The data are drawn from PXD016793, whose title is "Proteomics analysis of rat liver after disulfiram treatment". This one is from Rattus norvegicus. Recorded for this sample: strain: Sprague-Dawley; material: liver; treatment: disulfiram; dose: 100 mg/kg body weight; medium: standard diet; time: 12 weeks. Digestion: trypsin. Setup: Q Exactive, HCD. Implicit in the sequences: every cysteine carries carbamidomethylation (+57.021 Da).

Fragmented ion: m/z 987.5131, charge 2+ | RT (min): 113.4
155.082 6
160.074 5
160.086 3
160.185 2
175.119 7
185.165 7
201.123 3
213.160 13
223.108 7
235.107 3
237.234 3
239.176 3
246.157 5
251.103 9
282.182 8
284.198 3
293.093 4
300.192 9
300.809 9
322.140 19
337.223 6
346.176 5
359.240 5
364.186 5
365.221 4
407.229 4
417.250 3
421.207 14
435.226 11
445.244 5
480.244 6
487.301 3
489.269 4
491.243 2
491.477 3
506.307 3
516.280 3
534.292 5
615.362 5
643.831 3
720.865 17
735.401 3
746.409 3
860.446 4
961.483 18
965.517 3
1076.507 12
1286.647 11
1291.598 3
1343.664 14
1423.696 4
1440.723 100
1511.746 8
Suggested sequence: VLSYAPGPLDTNMQQLAR (secure, 99%)
Mods: none
Molecular formula: C86H140N24O27S
Monoisotopic mass: 1973.0040 Da
Cleavages seen: 15 of 17
Order not fixed by the main ion series: V1-L2, P8-L9
Fragment annotation:
1440.723 → y13
322.140 → SYA internal
961.483 → y8
720.865 → y13++
1343.664 → y12
213.160 → b2
1076.507 → y9
435.226 → LSYA internal
1286.647 → y11
251.103 → SY internal
300.192 → b3
282.182 → b3-H2O
1511.746 → y14
185.165 → a2
175.119 → y1
223.108 → SY-CO internal
155.082 → PG internal
480.244 → PGPLD internal
346.176 → LSY-H2O internal
364.186 → LSY internal
359.240 → y3
534.292 → b5
246.157 → y2
615.362 → y5
445.244 → b4-H2O
1423.696 → y13-NH3
860.446 → y7
365.221 → PGPL internal
487.301 → y4
516.280 → b5-H2O
201.123 → LS internal
643.831 → y11++
235.107 → YA internal
746.409 → y6